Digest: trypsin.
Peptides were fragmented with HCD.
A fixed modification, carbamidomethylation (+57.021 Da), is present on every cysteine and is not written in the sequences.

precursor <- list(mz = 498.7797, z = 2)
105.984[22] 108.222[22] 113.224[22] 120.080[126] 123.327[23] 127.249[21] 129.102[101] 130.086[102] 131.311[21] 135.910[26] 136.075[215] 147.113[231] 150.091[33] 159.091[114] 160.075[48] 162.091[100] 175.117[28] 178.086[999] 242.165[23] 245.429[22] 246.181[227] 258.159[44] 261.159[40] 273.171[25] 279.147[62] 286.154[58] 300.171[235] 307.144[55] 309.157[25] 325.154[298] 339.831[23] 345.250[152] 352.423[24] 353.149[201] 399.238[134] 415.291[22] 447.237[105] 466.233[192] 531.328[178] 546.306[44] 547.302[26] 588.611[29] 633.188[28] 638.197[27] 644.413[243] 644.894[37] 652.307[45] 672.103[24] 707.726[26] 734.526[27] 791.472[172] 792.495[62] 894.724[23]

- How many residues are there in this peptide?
  Number of residues: 7.

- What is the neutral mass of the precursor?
  Subtract 1.00728 from the m/z and multiply the result by 2: 995.545 Da.

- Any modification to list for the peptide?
  Yes, the following: acetylation on the N-terminus.

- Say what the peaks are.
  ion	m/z
y1	147.113
y2	246.181
y3	345.250
y4	531.328
y5	644.413
b2	353.149
b3	466.233
b4	652.307
y1-H2O	129.102
y1-NH3	130.086
a1	178.086
a2	325.154
int(WV-CO)	258.159
int(FL)	261.159
int(WV)	286.154
int(LW)	300.171
int(LWV)	399.238
int(FLW)	447.237
int(FLWV)	546.306
F immonium	120.080
Y immonium	136.075
W immonium	159.091

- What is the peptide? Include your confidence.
  * (+42.01)-YFLWVVK (very high)

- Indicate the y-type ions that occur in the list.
  y1, y2, y3, y4 and y5.

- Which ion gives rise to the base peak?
  The peak at m/z 178.086 belongs to a1, i.e. the first residue (Y), charge 1+, minus CO.

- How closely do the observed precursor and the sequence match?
  We calculate m/z 498.7813, so the error is -3.2 ppm.

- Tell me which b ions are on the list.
  b2, b3 and b4.